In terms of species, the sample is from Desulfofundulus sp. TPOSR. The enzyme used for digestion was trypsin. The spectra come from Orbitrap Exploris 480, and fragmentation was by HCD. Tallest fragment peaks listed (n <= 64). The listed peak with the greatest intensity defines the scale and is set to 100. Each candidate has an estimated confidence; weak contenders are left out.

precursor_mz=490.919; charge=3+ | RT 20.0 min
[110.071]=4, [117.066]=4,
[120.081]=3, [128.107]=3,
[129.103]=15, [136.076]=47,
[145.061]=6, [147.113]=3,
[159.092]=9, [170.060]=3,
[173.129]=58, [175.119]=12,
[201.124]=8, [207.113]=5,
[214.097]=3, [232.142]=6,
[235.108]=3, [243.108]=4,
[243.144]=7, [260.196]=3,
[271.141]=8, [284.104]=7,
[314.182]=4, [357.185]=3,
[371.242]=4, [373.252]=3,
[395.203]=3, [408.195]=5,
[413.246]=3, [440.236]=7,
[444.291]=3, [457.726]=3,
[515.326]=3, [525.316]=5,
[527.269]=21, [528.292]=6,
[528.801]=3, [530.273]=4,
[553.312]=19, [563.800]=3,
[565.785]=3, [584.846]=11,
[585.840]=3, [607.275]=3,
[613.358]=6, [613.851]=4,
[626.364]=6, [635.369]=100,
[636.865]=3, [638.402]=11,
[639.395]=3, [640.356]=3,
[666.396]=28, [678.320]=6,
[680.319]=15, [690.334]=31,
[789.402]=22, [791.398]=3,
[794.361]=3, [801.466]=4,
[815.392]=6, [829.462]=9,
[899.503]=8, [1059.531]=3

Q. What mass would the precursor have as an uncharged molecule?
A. 1469.735 Da, where the mass equals 3 times (m/z − 1.00728).

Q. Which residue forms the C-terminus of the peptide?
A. Arginine, i.e. R.

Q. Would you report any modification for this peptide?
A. No, there is none to report.

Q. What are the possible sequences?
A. SGAELVVHAYPDGR
Probability: 99%

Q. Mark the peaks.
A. imm. H = 110.071 | a2+ = 117.066 | imm. Y = 136.076 | b2+ = 145.061 | y1+ = 175.119 | y4-NH3++ = 214.097 | y2+ = 232.142 | y7++ = 408.195 | y8++ = 457.726 | y10++ = 563.800 | y5+ = 607.275 | y6+ = 678.320 | y7+ = 815.392
Probable co-eluting peptide: AERPVIYAGGGVVYSGAHR [z=4] - y4+ = 440.236 | y5+ = 527.269 | b5+ = 553.312 | b6+ = 666.396 | y6+ = 690.334 | y7+ = 789.402 | b7+ = 829.462 | y11+ = 1059.531